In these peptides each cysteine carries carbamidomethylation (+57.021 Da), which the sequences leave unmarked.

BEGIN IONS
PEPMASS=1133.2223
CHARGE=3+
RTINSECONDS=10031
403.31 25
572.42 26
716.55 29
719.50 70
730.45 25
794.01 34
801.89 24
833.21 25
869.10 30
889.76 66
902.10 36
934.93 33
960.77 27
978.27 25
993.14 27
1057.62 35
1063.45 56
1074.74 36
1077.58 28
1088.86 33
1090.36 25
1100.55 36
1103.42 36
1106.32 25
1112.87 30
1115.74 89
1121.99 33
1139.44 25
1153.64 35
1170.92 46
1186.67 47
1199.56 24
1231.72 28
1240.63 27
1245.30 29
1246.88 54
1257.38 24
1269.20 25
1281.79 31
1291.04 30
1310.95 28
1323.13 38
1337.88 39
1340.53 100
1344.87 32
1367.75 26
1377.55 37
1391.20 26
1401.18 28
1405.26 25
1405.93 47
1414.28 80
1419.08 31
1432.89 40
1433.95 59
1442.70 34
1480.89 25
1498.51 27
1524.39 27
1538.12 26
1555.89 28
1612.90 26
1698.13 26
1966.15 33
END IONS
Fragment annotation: 572.42 = y5 | 719.50 = y6 | 889.76 = y8 | 960.77 = y9 | 1074.74 = y10 | 1432.89 = y13 | 1966.15 = y18 | 1103.42 = b10 | 716.55 = b13²⁺ | 1498.51 = b28²⁺ | 1186.67 = b11-H2O or y11-NH3
Ranked matches: {"FHTDVMGDVTTNIGVITYDNENAGLFGINLR picked at isotope +1": 0.30, "FHTDVMGDVTTN[Deamidated]IGVITYDNENAGLFGINLR": 0.25, "FHTDVMGDVTTNIGVITYDN[Deamidated]ENAGLFGINLR": 0.20, "anything else": 0.25}
Measured neutral mass: 3396.645 Da (M+1 peak)

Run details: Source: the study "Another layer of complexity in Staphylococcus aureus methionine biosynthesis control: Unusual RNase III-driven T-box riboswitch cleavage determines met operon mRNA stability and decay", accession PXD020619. Organism: Staphylococcus aureus subsp. aureus str. Newman. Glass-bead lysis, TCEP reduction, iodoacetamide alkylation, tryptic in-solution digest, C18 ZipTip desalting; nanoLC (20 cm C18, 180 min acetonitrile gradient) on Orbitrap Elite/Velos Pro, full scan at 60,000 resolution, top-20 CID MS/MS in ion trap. Sample conditions: strain: Newman; material: cells; medium: chemically defined medium without methionine; treatment: methionine addition after methionine deprivation; dose: 10 mM methionine; time: 240 min after methionine addition; method: Orbitrap Elite, label-free. The digest was prepared with trypsin. Fragmentation was done with CID. Low-resolution MS/MS; allow 0.5 m/z on fragment masses.